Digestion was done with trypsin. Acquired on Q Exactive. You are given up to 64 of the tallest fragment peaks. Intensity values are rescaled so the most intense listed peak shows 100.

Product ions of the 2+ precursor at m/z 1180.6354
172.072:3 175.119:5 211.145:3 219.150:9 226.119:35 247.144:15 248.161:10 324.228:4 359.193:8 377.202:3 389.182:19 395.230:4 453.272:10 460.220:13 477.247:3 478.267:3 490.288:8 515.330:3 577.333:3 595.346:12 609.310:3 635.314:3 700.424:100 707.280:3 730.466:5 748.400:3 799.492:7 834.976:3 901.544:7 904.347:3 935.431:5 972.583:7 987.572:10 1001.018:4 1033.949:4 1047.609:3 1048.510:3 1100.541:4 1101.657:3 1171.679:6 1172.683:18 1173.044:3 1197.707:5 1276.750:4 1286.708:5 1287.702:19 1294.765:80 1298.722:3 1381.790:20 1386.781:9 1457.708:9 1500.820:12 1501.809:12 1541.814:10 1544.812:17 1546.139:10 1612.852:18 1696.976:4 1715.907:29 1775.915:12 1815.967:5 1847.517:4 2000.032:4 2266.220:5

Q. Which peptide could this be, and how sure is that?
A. VFLPQYAC[Carbamidomethyl]SPPLSTVPILETK - secure, 99%

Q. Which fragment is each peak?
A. 700.424 -> y6+, 1294.765 -> y12+, 226.119 -> PQ internal, 1381.790 -> y13+, 389.182 -> PQY internal, 1612.852 -> y15+, 247.144 -> b2+, 460.220 -> PQYA internal, 595.346 -> PPLSTV internal, 1775.915 -> y16+, 1541.814 -> y14+, 987.572 -> y9+, 453.272 -> PILE internal, 248.161 -> y2+, 219.150 -> a2+, 490.288 -> y4+, 359.193 -> y3-H2O+, 799.492 -> y7+, 1197.707 -> y11+, 395.230 -> SPPL internal, 1001.018 -> y18++, 1276.750 -> y12-H2O+, 324.228 -> PIL internal, 748.400 -> b6+, 377.202 -> y3+, 211.145 -> LP internal, 707.280 -> PQYAC[Carbamidomethyl]S internal
Likely interfering peptide: GNLTGTVSQNVDAQATATLQVLR, charge 2, m/z 1179.12; its peaks: 172.072 -> b2+, 175.119 -> y1+, 515.330 -> y4+, 901.544 -> y8+, 972.583 -> y9+, 1171.679 -> y11+, 1286.708 -> y12+